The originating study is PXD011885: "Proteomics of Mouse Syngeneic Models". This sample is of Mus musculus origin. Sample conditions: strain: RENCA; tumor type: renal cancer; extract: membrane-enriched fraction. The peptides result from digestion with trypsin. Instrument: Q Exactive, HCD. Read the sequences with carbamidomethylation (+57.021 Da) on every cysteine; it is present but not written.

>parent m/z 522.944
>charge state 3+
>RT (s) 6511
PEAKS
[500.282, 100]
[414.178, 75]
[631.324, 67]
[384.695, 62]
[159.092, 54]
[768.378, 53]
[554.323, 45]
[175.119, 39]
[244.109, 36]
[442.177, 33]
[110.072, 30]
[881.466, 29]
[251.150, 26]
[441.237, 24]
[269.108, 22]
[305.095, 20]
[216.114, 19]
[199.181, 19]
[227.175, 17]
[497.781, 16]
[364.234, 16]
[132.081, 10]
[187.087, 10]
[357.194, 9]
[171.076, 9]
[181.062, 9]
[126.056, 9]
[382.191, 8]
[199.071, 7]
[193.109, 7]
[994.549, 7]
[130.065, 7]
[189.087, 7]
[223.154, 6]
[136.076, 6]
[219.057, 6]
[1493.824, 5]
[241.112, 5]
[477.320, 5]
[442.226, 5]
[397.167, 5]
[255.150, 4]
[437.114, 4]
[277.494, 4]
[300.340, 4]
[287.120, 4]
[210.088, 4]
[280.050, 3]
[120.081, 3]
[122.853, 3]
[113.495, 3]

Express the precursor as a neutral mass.
Taking the proton mass 1.00728 off the m/z and then multiplying by 3 gives 1565.810 Da.

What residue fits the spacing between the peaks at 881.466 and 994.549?
The gap is 113.083, which matches leucine or isoleucine (L/I), residue mass 113.084.

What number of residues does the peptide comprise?
Length: 13 residues.

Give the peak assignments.
110.072 H immonium | 159.092 W immonium | 175.119 y(1) | 189.087 a(2) | 199.071 b(2)-H2O | 199.181 internal-LL-CO | 216.114 internal-GW-CO | 223.154 internal-LH-CO | 227.175 internal-LL | 241.112 internal-HM-CO | 244.109 internal-GW | 251.150 internal-LH | 269.108 internal-HM | 357.194 internal-GWL | 364.234 internal-LLH | 382.191 internal-LHM | 384.695 y(6) 2+ | 441.237 y(7) 2+ | 442.177 b(4)-H2O | 477.320 internal-LLLH | 497.781 y(8) 2+ | 500.282 y(4) | 554.323 y(9) 2+ | 631.324 y(5) | 768.378 y(6) | 881.466 y(7) | 994.549 y(8)

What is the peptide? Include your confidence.
ESGWLLLHMPLDR
Chance of being right: 0.99

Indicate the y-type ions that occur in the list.
y1, y4, y5, y6, y7, y8 and y9.